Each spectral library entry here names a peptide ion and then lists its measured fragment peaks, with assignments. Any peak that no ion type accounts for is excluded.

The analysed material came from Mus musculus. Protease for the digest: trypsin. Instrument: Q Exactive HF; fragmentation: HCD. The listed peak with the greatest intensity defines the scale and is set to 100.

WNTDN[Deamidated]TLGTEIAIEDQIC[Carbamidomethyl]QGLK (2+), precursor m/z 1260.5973
130.086	8 <y1-NH3+>
147.112	14 <y1+>
159.091	60 <immonium W>
189.086	8 <internal-TD-CO>
216.097	17 <internal-NT>
217.081	12 <internal-TD>
284.102	37 <b2-NH3+>
301.129	47 <b2+>
317.217	26 <y3+>
346.117	9 <internal-C[Carbamidomethyl]QG>
385.149	9 <b3-NH3+>
401.203	8 <internal-LGTE>
402.175	18 <b3+>
427.263	7 <y4-H2O+>
428.251	4 <y4-NH3+>
433.154	8 <internal-TDN[Deamidated]T>
445.275	19 <y4+>
459.200	9 <internal-IC[Carbamidomethyl]QG>
500.173	27 <b4-NH3+>
517.199	16 <b4+>
588.275	5 <y5-NH3+>
605.306	89 <y5+>
615.204	11 <b5-NH3+>
715.269	13 <b6-H2O+>
716.248	15 <b6-NH3+>
718.390	28 <y6+>
733.279	8 <b6+>
828.359	10 <b7-H2O+>
846.453	41 <y7+>
961.475	42 <y8+>
1090.517	79 <y9+>
1203.602	62 <y10+>
1274.638	100 <y11+>
1387.722	45 <y12+>
1516.758	31 <y13+>
1617.803	22 <y14+>
1657.803	4 <y15-NH3+>
1674.834	68 <y15+>
1787.922	35 <y16+>
1888.956	15 <y17+>
2003.979	15 <y18+>
Certainty: very high